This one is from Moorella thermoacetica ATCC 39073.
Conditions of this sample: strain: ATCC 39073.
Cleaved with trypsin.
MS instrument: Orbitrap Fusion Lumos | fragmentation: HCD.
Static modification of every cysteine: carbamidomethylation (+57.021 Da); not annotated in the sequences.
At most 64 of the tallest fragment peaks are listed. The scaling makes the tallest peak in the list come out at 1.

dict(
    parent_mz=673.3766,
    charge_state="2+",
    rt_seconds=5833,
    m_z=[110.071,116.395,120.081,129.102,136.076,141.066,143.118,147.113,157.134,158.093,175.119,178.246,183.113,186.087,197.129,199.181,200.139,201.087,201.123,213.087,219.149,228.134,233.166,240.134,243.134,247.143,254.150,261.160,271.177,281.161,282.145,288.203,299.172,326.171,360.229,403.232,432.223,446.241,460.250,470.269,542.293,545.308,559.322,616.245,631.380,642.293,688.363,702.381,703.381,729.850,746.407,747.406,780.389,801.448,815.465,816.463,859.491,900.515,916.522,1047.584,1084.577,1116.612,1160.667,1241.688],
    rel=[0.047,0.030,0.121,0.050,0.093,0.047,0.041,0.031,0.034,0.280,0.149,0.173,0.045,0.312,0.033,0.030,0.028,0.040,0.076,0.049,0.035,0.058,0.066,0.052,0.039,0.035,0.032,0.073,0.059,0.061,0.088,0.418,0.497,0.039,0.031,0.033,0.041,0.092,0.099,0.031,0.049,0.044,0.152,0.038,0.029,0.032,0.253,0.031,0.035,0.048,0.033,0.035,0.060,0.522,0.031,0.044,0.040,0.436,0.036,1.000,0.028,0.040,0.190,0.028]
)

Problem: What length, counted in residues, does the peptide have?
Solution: The peptide is 12 residues long.

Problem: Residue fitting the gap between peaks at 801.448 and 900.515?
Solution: They sit 99.067 apart, and that matches valine (V) (residue mass 99.068).

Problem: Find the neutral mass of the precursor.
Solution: That works out to 1344.739 Da: (m/z − 1.00728) × 2.

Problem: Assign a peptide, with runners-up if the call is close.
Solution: NAIFVLEVGDLR - 0.99

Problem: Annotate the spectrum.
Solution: y(9) (1047.584), y(7) (801.448), b(3) (299.172), y(8) (900.515), y(2) (288.203), b(2) (186.087), a(2) (158.093), y(6) (688.363), y(10) (1160.667), y(5) (559.322), y(1) (175.119), immonium F (120.081), y(4) (460.250), b(4) (446.241), b(3)-17 (282.145), int IF (261.160), int IF-28 (233.166), b(3)-18 (281.161), a(3) (271.177), y(5)-17 (542.293), b(5) (545.308), int LE (243.134), int FV-28 (219.149), int FV (247.143), y(3) (403.232), int IFV (360.229)

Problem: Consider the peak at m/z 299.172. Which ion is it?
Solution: The ion b(3) gives the peak at m/z 299.172; it corresponds to the first 3 residues (NAI), charge 1+.